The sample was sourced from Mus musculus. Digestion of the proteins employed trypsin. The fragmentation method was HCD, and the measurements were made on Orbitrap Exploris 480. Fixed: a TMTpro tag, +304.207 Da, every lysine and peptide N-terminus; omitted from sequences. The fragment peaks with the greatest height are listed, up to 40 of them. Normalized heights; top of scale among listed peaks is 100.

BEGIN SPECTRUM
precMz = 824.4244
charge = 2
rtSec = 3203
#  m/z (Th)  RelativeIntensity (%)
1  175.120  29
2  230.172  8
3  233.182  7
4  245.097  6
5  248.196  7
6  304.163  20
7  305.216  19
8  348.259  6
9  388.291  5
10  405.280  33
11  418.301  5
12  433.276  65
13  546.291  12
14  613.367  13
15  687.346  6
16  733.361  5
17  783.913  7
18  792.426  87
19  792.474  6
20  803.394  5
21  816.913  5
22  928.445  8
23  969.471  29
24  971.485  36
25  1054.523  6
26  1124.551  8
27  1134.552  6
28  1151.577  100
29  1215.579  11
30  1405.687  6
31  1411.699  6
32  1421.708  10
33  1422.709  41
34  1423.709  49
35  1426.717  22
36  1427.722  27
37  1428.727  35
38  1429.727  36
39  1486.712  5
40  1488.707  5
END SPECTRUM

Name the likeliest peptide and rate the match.
QPM[Oxidation]PAAGELEER
Conf.: confident
Alternative assignments: n/a

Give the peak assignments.
175.120 (y1), 304.163 (y2), 305.216 (whole tag), 405.280 (a1), 433.276 (b1), 546.291 (y4), 613.367 (b3-CH4SO), 792.426 (prec-CH4SO++), 803.394 (y7), 971.485 (y9), 1054.523 (y10-CH4SO), 1151.577 (y11-CH4SO), 1215.579 (y11)

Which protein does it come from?
Formin-like protein 1 (Fmnl1, Q9JL26), residues 27 to 38.